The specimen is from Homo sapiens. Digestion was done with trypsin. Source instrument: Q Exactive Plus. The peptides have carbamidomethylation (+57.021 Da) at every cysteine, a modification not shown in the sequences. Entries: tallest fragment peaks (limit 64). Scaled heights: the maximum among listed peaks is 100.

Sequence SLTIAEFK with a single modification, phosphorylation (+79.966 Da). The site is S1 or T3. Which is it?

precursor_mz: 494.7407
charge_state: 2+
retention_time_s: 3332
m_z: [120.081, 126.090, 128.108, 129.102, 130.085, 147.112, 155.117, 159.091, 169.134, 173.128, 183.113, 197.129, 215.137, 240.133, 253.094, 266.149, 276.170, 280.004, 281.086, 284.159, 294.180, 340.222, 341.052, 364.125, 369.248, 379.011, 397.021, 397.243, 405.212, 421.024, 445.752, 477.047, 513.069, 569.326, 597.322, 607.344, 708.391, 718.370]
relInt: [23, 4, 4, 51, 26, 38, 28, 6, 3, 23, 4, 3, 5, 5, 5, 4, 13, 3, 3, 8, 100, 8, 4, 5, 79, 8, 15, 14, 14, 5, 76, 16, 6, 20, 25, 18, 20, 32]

The fragment evidence, b(2) at 281.086 and y(6) at 708.391, agrees with S1 but not with T3. The modified site is S1, giving S[Phospho]LTIAEFK.

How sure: 0.99
Fragment assignments:
mz,ion
120.081,F immonium
129.102,y(1)-H2O
130.085,y(1)-NH3
147.112,y(1)
183.113,b(2)-H3PO4
197.129,int(LT-H2O)
215.137,int(LT)
253.094,a(2)
276.170,y(2)-H2O
281.086,b(2)
284.159,b(3)-H3PO4
294.180,y(2)
364.125,b(3)-H2O
397.243,b(4)-H3PO4
405.212,y(3)-H2O
445.752,precursor-H3PO4²⁺
597.322,b(6)-H3PO4
607.344,y(5)
708.391,y(6)